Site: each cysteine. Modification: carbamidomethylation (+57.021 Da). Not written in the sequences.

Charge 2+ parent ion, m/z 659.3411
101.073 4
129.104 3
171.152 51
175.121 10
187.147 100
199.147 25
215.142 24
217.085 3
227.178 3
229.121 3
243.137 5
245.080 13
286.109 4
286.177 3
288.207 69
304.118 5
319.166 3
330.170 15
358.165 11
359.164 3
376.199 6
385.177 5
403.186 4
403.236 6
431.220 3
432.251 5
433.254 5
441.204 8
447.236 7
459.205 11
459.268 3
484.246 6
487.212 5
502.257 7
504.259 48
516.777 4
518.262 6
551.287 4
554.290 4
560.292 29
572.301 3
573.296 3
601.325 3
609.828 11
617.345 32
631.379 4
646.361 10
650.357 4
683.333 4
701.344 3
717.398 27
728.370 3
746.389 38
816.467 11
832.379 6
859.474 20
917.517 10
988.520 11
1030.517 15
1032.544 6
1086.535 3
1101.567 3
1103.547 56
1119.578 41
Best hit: TIDELEIGASNR
P(correct): 0.90
Mods: none
Elemental formula: C54H92N16O22
Precursor mass error: +7.9 ppm
Matched intensity: 50%
Bond coverage: 9 of 11
From protein: Cysteine--tRNA ligase (cysS, A0A2R7ZQV7)
Position in protein: 158-169
Order not fixed by the main ion series: T1-I2, S10-N11
What each peak is:
175.12: y(1)
376.20: y(3)
447.24: y(4)
504.26: y(5)
617.35: y(6)
746.39: y(7)
859.47: y(8)
988.52: y(9)
1103.55: y(10)
215.14: b(2)
330.17: b(3)
572.30: b(5)
701.34: b(6)
441.20: b(4)-H2O
554.29: b(5)-H2O
683.33: b(6)-H2O
187.15: a(2)
217.09: internal DE-CO
229.12: internal ID
243.14: internal EL
245.08: internal DE
358.17: internal IDE
487.21: internal DELE

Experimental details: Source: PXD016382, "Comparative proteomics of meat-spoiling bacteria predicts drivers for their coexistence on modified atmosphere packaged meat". Recorded for this sample: material: bacterial cells; medium: meat simulation medium; time: exponential growth phase. Protease for the digest: trypsin. Acquired on Q Exactive HF-X with HCD.